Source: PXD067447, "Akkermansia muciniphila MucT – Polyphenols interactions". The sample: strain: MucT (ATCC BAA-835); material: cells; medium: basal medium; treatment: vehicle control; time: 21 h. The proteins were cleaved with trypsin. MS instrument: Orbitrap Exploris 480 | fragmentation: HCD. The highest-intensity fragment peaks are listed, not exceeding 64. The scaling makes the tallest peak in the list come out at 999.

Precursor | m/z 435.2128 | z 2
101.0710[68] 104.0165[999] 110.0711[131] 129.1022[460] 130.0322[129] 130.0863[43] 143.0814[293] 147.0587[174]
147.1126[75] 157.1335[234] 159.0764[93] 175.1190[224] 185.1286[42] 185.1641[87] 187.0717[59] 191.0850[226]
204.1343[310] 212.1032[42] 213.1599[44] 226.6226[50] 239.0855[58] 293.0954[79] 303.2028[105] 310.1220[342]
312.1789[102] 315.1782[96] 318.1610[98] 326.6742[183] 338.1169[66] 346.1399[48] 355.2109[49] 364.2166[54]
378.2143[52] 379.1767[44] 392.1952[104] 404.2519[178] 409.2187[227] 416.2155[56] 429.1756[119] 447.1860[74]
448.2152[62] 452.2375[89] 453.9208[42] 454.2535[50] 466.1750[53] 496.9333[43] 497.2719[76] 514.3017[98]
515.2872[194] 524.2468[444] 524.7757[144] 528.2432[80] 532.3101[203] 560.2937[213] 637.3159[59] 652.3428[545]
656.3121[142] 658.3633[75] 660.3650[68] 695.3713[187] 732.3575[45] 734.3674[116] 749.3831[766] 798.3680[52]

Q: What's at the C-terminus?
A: K, that is, lysine.

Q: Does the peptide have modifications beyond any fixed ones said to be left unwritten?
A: Yes, it bears propionamide on C1.

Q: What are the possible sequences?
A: C(pam)YQTVGK, 0.90

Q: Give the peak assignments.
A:
147.11,y1
204.13,y2
303.20,y3
404.25,y4
532.31,y5
695.37,y6
338.12,b2
466.18,b3
129.10,y1-H2O
130.09,y1-NH3
514.30,y5-H2O
515.29,y5-NH3
147.06,a1
310.12,a2
101.07,Q immonium

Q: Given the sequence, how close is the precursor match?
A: The calculated value is m/z 435.2129, and the resulting error is -0.3 ppm.

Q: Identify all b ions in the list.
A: b2 and b3.